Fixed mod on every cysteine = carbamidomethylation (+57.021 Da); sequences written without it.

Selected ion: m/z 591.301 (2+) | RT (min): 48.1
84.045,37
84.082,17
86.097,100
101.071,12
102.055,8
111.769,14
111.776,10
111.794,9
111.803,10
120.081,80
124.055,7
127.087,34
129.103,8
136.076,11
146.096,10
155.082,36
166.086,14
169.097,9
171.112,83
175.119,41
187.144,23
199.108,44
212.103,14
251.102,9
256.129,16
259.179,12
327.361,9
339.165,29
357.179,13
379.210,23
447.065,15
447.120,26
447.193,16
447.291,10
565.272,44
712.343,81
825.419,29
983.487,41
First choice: [Delta:H(2)C(2)]-TAGTLFGEGFR, probability 0.70; something else, probability 0.30
Fragment ions: y1 +R at 175.12 | y3 +GF at 379.21 | y5 +GE at 565.27 | y6 +F at 712.34 | y7 +L at 825.42 | y9 +GT at 983.49 | b2 +[Delta:H(2)C(2)]-TA at 199.11 | b3 +G at 256.13 | b4 +T at 357.18 | b4-H2O at 339.17 | a2 at 171.11 | imm. E-H2O at 84.05 | imm. L/I at 86.10 | imm. E at 102.06 | imm. F at 120.08

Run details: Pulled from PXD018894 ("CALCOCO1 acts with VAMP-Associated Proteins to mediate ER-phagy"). Sample species: Homo sapiens. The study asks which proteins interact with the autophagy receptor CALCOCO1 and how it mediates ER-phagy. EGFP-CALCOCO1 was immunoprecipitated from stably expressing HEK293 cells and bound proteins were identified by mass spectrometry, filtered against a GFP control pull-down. Sample details: strain: Flp-In T-REx HEK293; material: cell lysate; genotype: stable expression of EGFP-CALCOCO1; treatment: bait: EGFP-CALCOCO1; extract: GFP immunoprecipitate. Protein digestion was performed with trypsin. Acquisition details: instrument Q Exactive, fragmentation HCD.